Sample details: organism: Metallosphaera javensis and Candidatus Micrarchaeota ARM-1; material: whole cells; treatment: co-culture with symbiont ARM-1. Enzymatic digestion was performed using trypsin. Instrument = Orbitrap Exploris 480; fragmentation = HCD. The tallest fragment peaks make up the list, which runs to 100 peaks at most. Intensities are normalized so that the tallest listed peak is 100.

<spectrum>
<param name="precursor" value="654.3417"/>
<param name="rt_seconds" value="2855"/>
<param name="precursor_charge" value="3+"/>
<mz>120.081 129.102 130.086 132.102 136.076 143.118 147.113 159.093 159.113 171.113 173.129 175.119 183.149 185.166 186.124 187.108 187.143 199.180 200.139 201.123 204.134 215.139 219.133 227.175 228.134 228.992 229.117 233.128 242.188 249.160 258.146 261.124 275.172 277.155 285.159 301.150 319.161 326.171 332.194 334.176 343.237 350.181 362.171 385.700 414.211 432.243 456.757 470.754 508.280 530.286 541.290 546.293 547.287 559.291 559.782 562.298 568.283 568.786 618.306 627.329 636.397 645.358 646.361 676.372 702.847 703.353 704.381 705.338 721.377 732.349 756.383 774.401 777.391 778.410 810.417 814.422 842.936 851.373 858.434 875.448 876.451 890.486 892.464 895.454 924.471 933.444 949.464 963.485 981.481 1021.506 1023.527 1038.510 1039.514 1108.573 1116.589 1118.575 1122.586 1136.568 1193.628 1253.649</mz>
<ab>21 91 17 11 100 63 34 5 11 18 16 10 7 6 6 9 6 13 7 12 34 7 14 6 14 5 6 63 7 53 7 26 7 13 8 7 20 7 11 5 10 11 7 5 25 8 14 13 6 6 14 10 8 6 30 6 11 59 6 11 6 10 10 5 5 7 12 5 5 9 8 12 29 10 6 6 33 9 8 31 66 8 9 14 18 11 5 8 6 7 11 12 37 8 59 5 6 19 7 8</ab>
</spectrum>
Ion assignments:
mz,ion
147.113,y1 +K
275.172,y2 +Q
332.194,y3 +G
890.486,y9
1116.589,y11 +PE
1253.649,y12 +H
627.329,y12 2+
814.422,y15 2+ +VQF
842.936,y16 2+ +G
924.471,y17 2+ +Y
277.155,b2 +IY
334.176,b3 +G
129.102,y1-H2O
130.086,y1-NH3
258.146,y2-NH3
756.383,y14-NH3 2+
414.211,b7-H2O 2+
249.160,a2
120.081,immonium F
136.076,immonium Y
Assignment: IYGVQFHPESVGTTLGQK (confident, 99%)
Modifications: none; Chemical formula: C89H137N23O27; Error: -1.1 ppm; Share of listed intensity explained: 33%; Cleavages seen: 9 of 17; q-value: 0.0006; Measured neutral mass: 1960.003 Da; Stretches of unproven order: V4-F6, P8-E9, S10-L15